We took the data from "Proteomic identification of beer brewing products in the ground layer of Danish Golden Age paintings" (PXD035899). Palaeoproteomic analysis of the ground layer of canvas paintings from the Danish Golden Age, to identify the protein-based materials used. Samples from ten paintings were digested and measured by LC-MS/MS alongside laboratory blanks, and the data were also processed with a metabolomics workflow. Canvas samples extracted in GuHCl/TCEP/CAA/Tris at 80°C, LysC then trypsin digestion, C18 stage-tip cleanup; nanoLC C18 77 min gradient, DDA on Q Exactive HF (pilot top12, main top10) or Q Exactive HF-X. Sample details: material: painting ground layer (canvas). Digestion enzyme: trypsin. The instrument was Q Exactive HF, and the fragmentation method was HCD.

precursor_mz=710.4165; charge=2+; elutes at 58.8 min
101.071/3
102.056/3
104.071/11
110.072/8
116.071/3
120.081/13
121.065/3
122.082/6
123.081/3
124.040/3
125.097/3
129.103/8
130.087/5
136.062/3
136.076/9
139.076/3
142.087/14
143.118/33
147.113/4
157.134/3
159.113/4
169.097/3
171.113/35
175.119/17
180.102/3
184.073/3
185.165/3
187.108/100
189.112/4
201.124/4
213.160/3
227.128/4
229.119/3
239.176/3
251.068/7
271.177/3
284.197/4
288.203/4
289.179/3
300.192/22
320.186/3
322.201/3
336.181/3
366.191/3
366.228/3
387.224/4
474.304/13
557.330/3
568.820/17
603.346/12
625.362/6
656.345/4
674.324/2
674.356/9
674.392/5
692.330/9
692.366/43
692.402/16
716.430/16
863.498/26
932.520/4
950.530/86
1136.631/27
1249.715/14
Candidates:
1. AVLK[Carboxymethyl]SFLESVIR [moderate, 75%]
Measured neutral mass: 1418.818 Da
Explained peaks: 102.056 -> immonium E; 120.081 -> immonium F; 143.118 -> a(2); 159.113 -> internal SV-CO; 169.097 -> internal SV-H2O; 171.113 -> b(2); 175.119 -> y(1); 185.165 -> internal VL-CO; 187.108 -> internal SV; 213.160 -> internal VL; 271.177 -> y(2)-NH3; 284.197 -> b(3); 288.203 -> y(2); 300.192 -> internal LK[Carboxymethyl]; 387.224 -> internal LK[Carboxymethyl]S; 474.304 -> y(4); 557.330 -> b(5); 568.820 -> y(9)(2+); 603.346 -> y(5); 625.362 -> y(10)(2+); 716.430 -> y(6); 863.498 -> y(7); 932.520 -> y(8)-H2O; 950.530 -> y(8); 1136.631 -> y(9); 1249.715 -> y(10)